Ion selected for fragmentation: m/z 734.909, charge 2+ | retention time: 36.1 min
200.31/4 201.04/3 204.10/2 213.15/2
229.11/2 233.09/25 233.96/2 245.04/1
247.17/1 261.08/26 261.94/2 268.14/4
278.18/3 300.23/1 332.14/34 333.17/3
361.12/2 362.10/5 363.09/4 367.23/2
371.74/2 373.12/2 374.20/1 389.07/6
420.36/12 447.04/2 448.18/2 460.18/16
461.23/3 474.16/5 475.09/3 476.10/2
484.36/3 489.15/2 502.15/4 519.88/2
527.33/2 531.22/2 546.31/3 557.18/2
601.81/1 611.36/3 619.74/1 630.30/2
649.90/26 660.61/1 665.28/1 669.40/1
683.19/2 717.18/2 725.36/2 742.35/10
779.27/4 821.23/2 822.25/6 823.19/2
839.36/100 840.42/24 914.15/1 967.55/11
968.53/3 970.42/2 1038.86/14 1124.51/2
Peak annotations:
m/z 361.12: y2 +WR
m/z 546.31: y4 +GQ
m/z 742.35: y6 +PV
m/z 839.36: y7 +P
m/z 420.36: y7++
m/z 967.55: y8 +K
m/z 649.90: y11++ +PYA
m/z 268.14: b3 +GIP
m/z 502.15: b5 +YA
m/z 630.30: b6 +K
m/z 474.16: a5
m/z 840.42: y7 13C
m/z 968.53: y8 13C
Putative IDs: {"GIPYAKPPVGQWR": "very strong, 99%"}
Theoretical neutral mass: 1467.7987 Da
Intensity explained: 48%
Backbone bonds with an ion: 7 of 12
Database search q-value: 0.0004
Protein match: Para-nitrobenzyl esterase (pnbA, P37967)
Position in protein: 26-38
Taxon: Bacillus subtilis
Stretches of unproven order: G1-I2, Y4-A5, P8-V9, G10-Q11, W12-R13

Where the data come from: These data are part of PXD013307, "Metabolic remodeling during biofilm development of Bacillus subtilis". The material is from Bacillus subtilis subsp. subtilis NCIB 3610 = ATCC 6051 = DSM 10. Enzyme: trypsin. Ions fragmented via HCD. Expect fragment mass errors of up to 0.5 m/z.